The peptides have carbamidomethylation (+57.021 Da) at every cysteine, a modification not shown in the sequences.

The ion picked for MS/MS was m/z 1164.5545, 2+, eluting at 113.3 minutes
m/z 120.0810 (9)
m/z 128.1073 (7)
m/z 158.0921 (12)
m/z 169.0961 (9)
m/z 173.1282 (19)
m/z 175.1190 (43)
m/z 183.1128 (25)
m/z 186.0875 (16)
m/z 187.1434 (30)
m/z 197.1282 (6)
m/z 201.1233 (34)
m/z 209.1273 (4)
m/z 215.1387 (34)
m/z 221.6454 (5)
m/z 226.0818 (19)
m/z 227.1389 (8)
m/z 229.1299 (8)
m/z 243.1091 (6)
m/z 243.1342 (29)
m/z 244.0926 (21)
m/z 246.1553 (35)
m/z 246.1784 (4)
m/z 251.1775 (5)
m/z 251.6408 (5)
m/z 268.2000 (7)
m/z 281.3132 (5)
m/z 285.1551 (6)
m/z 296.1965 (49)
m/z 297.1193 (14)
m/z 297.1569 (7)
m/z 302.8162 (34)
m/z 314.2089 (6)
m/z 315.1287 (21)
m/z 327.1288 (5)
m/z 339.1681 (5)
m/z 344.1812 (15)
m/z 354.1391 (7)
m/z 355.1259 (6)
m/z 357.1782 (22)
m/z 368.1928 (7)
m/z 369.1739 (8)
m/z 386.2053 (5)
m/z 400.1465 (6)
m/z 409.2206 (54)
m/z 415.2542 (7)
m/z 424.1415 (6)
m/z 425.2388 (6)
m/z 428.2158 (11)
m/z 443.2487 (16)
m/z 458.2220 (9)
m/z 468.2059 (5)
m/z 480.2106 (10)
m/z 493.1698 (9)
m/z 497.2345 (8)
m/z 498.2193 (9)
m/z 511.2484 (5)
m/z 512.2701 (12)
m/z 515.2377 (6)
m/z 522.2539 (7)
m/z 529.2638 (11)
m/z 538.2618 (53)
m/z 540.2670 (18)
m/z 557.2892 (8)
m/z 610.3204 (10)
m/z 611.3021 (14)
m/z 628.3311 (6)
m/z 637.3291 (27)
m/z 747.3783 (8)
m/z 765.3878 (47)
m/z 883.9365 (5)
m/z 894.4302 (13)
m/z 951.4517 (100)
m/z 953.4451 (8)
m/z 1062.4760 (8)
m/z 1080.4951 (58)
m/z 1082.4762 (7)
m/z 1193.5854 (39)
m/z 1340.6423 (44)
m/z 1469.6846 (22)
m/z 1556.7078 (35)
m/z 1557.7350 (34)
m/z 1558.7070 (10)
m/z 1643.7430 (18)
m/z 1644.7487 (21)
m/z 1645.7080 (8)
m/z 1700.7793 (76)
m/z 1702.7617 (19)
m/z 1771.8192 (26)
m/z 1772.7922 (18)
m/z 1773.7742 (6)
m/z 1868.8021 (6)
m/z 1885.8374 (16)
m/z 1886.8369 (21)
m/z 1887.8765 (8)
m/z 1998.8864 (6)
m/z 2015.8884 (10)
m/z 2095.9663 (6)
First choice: VTIENAGSSEFLEGEQVEYAR
Confidence: firm, 99%
Other possibilities: none in contention
PTMs: none | Theoretical neutral mass: 2327.0917 Da | Error: +1.2 ppm | Explained intensity: 77% | Cleavages seen: 19 of 20 | Taxon: Proteus mirabilis | Precursor neutral mass: 2327.094 Da | Order not fixed by the main ion series: V1-T2
Annotation: Imm-F at 120.0810; y1-NH3 at 158.0921; a2 at 173.1282; y1 at 175.1190; b2-H2O at 183.1128; internal NA at 186.0875; internal TI-CO at 187.1434; internal TI-H2O at 197.1282; b2 at 201.1233; internal TI at 215.1387; internal EN-H2O at 226.0818; y2-NH3 at 229.1299; internal NAG at 243.1091; internal IE at 243.1342; internal EN at 244.0926; y2 at 246.1553; b3-H2O at 296.1965; internal ENA-H2O at 297.1193; b3 at 314.2089; internal ENA at 315.1287; internal IEN-H2O at 339.1681; internal TIE at 344.1812; internal IEN at 357.1782; y3 at 409.2206; a4 at 415.2542; b4-H2O at 425.2388; internal IENA at 428.2158; b4 at 443.2487; internal TIEN at 458.2220; y4 at 538.2618; b5-NH3 at 540.2670; b5 at 557.2892; b6-H2O at 610.3204; b6-NH3 at 611.3021; b6 at 628.3311; y5 at 637.3291; y6-H2O at 747.3783; y6 at 765.3878; y7 at 894.4302; y8 at 951.4517; y9-H2O at 1062.4760; y9 at 1080.4951; y10 at 1193.5854; y11 at 1340.6423; y12 at 1469.6846; y13 at 1556.7078; y14 at 1643.7430; y14 M+1 at 1644.7487; y15 at 1700.7793; y16 at 1771.8192; y17-NH3 at 1868.8021; y17 at 1885.8374; y17 M+1 at 1886.8369

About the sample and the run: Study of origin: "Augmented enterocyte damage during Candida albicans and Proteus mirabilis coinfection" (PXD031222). The study's record names Candida albicans and Proteus mirabilis HI4320. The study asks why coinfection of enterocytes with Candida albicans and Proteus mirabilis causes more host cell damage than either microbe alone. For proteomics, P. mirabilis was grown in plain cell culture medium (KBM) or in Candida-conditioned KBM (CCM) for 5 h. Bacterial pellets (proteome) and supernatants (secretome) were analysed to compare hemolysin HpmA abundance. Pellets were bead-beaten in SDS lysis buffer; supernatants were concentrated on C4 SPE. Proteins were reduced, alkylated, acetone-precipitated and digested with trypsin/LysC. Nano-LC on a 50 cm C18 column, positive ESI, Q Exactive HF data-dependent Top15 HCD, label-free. The proteins had been digested by trypsin. Acquired on Q Exactive HF.